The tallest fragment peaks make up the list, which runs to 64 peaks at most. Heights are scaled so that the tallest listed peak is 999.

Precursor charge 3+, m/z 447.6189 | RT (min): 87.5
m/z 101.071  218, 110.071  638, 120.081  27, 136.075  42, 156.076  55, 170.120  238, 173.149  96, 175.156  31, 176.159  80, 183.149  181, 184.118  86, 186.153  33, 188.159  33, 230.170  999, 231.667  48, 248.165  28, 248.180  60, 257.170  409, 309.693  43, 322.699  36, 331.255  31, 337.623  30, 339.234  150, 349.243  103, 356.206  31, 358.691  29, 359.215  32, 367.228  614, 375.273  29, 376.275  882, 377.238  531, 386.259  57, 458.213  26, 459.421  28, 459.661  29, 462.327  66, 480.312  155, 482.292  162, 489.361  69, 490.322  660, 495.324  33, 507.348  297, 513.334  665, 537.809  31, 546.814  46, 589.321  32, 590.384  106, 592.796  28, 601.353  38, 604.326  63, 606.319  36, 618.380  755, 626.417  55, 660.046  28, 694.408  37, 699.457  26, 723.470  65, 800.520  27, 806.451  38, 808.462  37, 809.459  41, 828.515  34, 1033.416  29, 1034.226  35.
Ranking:
1. [TMT6plex]-FLQPIHK[TMT6plex] (confidence 99%)
Modified residues: a TMT 6/10/11-plex tag on the N-terminus and a TMT 6/10/11-plex tag on K7; Elemental formula: C59[13C]8H107N13[15N]2O13; Matched intensity: 65%; Backbone bonds with an ion: 6 of 6; Protein: Protein transport protein Sec23B (Sec23b, Q9D662); Organism: Mus musculus; Residues the ladder does not order: none
Assignments: 376.28 y1, 513.33 y2, 257.17 y2^2+, 626.42 y3, 723.47 y4, 377.24 b1, 490.32 b2, 618.38 b3, 828.52 b5, 495.32 y2-H2O, 601.35 b3-NH3, 349.24 a1, 462.33 a2, 590.38 a3, 800.52 a5, 101.07 imm Q, 110.07 imm H, 120.08 imm F, 230.17 intact tag

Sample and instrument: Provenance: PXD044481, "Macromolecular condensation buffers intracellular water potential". The sample is from Mus musculus. Sample conditions: material: primary lung fibroblasts; tmt channels: control, hypoosmotic, hyperosmotic, low temperature, high temperature (duplicates) mixed in one run. Digestion: trypsin. Instrument = Q Exactive; fragmentation = HCD.